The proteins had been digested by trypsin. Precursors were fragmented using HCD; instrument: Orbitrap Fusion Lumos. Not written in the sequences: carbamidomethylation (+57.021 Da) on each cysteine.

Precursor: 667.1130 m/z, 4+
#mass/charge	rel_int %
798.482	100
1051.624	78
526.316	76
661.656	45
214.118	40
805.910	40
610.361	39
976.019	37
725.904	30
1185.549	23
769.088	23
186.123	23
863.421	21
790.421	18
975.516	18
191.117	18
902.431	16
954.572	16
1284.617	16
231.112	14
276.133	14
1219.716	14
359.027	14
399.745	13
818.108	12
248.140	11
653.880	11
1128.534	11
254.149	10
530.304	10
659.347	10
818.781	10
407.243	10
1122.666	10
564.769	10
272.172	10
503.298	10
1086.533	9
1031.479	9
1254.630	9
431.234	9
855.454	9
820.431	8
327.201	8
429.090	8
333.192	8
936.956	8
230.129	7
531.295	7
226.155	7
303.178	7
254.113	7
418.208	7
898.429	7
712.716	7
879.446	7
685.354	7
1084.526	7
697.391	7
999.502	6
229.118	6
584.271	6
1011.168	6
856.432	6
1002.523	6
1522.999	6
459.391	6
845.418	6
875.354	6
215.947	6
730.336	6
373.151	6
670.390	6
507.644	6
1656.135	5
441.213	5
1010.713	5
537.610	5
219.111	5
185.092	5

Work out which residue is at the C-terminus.
It is lysine (K).

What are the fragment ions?
798.482 is y7; 399.745 is y7^2; 954.572 is y9 +GV; 1051.624 is y10 +P; 526.316 is y10^2; 1122.666 is y11 +A; 1219.716 is y12 +P; 610.361 is y12^2; 407.243 is y12^3; 653.880 is y13^2 +S; 697.391 is y14^2 +S; 725.904 is y15^2 +G; 790.421 is y16^2 +E; 975.516 is y20^2; 769.088 is y24^3; 818.108 is y25^3 +F; 214.118 is b3 +AAA; 418.208 is b5 +FG; 531.295 is b6 +I; 856.432 is b19^2; 186.123 is a3; 503.298 is a6; 185.092 is int PS; 191.117 is int AF-CO; 219.111 is int AF; 226.155 is int KP; 229.118 is int VE; 254.149 is int PGV; 276.133 is int AFG; 976.019 is y20^2 13C

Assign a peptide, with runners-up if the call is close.
- AAAFGIGKPSSVEGSSPAPGVPTRPSLK, probability 0.99

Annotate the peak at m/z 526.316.
Peak at m/z 526.316, assigned y10^2: the last 10 residues (PGVPTRPSLK), charge 2+.

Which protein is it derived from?
Altered inheritance of mitochondria protein 21 (CTHT_0042770, G0SAM1, Chaetomium thermophilum), residues 145 to 172.